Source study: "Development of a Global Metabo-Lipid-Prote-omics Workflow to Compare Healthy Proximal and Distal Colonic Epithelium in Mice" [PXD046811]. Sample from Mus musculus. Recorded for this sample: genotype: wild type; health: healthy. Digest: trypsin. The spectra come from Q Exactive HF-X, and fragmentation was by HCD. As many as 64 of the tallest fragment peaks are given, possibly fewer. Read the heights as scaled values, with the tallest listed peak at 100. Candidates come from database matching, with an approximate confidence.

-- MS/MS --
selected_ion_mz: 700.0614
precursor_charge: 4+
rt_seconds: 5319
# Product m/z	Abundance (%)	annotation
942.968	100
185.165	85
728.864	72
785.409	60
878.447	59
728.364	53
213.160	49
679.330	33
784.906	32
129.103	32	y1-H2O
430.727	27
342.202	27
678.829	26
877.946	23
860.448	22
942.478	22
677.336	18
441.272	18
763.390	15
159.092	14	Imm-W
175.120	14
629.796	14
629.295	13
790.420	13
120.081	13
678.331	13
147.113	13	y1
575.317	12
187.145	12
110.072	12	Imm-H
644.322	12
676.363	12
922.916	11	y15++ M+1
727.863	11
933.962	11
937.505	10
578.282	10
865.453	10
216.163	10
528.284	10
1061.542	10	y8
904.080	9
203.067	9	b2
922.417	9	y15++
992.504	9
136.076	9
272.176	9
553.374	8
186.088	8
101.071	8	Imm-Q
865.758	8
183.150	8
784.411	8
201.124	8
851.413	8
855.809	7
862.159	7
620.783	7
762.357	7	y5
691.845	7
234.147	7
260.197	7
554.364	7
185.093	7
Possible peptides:
- SN[Deamidated]GGGHLC[Carbamidomethyl]AVDDSNDHVLSVWDWQK, low, 60%
Precursor neutral mass: 2796.216 Da